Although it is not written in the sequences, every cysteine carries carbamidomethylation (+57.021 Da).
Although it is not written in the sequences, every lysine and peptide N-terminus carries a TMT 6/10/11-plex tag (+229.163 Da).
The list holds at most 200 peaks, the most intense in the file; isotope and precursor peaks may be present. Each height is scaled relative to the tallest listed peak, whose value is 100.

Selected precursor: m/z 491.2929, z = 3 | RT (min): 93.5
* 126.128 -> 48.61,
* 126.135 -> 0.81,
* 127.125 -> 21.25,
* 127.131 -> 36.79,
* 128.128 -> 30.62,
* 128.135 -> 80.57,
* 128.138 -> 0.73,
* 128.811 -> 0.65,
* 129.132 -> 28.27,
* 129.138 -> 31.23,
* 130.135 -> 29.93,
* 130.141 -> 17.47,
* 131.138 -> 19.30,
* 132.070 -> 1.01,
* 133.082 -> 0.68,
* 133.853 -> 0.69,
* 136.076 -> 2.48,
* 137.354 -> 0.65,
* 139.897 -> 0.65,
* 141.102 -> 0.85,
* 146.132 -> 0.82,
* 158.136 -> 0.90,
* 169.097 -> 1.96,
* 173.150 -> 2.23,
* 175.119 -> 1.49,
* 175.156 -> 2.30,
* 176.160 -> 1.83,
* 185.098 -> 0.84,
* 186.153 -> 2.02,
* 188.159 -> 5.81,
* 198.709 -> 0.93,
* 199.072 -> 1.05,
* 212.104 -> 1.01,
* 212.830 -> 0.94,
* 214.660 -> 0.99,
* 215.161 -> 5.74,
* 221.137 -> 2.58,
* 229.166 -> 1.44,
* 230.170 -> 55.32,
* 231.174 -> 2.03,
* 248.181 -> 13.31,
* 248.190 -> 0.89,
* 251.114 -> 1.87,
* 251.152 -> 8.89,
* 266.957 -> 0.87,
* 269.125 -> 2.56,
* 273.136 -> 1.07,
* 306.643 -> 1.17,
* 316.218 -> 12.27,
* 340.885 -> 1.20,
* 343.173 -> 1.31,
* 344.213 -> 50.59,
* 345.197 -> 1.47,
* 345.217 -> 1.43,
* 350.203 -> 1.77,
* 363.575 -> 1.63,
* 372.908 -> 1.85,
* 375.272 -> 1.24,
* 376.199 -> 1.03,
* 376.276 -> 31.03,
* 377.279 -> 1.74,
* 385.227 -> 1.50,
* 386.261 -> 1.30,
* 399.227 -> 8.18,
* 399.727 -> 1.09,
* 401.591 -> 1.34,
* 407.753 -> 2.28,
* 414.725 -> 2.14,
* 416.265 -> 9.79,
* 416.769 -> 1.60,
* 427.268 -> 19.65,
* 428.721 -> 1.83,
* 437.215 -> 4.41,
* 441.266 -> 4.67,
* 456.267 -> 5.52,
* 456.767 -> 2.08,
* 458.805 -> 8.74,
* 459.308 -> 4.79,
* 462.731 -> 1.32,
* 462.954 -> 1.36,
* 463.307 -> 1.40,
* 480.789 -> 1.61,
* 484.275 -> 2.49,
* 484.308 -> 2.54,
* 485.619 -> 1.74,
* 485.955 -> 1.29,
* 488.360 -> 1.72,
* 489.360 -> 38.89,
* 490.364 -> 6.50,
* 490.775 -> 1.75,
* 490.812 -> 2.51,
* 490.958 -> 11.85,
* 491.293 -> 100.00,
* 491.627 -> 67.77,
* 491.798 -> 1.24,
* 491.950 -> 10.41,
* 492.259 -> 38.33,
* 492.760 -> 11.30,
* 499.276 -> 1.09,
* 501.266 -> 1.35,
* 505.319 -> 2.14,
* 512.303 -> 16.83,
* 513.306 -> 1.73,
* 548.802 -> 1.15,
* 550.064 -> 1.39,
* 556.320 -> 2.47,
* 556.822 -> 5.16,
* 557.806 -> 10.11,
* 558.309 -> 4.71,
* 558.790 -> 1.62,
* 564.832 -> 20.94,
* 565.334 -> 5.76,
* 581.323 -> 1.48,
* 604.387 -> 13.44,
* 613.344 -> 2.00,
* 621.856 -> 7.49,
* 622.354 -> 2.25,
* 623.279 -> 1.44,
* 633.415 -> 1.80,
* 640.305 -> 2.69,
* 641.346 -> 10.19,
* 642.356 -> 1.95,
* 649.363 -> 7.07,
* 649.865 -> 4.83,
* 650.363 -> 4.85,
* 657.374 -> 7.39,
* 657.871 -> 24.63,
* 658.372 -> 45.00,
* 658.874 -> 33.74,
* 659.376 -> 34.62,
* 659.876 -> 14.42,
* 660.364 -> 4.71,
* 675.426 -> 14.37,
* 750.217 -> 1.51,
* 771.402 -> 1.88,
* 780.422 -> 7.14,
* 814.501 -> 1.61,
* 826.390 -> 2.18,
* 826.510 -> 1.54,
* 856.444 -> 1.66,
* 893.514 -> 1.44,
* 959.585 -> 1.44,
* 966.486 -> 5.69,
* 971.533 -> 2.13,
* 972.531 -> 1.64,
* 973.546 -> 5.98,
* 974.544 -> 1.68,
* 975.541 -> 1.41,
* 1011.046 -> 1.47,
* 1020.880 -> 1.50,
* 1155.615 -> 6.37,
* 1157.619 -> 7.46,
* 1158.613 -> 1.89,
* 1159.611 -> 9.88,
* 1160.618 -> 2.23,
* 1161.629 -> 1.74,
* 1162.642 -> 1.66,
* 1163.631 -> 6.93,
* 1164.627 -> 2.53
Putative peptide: NPAERADLK (prob. 99%)
PTMs: only the fixed ones; Formula: C58[13C]8H112N16[15N]2O19; Monoisotopic mass: 1470.8560 Da; Order not shown by the fragments: none
Explained peaks: 376.276 -> y1 | 489.360 -> y2 | 604.387 -> y3 | 675.426 -> y4 | 416.265 -> y5^2 | 480.789 -> y6^2 | 564.832 -> y8^2 | 344.213 -> b1 | 441.266 -> b2 | 512.303 -> b3 | 641.346 -> b4 | 399.227 -> b5^2 | 548.802 -> b8^2 | 814.501 -> y5-17 | 407.753 -> y5-17^2 | 556.320 -> y8-17^2 | 780.422 -> b5-17 | 966.486 -> b7-17 | 316.218 -> a1 | 484.308 -> a3 | 485.619 -> p-17^3 | 491.293 -> p^3 | 141.102 -> internal PA-28 | 169.097 -> internal PA | 343.173 -> internal RAD | 640.305 -> internal PAERAD | 230.170 -> tag ion | 126.128 -> reporter ion | 126.135 -> reporter ion | 127.125 -> reporter ion | 127.131 -> reporter ion | 128.128 -> reporter ion | 128.135 -> reporter ion | 128.138 -> reporter ion | 129.132 -> reporter ion | 129.138 -> reporter ion | 130.135 -> reporter ion | 130.141 -> reporter ion | 131.138 -> reporter ion | 231.174 -> tag ion+i | 345.217 -> b1+i | 377.279 -> y1+i | 399.727 -> b5^2+i | 416.769 -> y5^2+i | 485.955 -> p-17^3+i | 490.364 -> y2+i | 491.627 -> p^3+i | 513.306 -> b3+i | 565.334 -> y8^2+i

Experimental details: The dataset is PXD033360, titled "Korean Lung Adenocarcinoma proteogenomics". The analysed material came from Homo sapiens. Conditions of this sample: material: lung tissue; clinical group: never-smoker lung adenocarcinoma without EGFR or ALK alteration; extract: tryptic peptides, high-pH reversed-phase fraction, global proteome; fraction: 12. Peptides were generated by digestion with trypsin. Instrument: Q Exactive, HCD.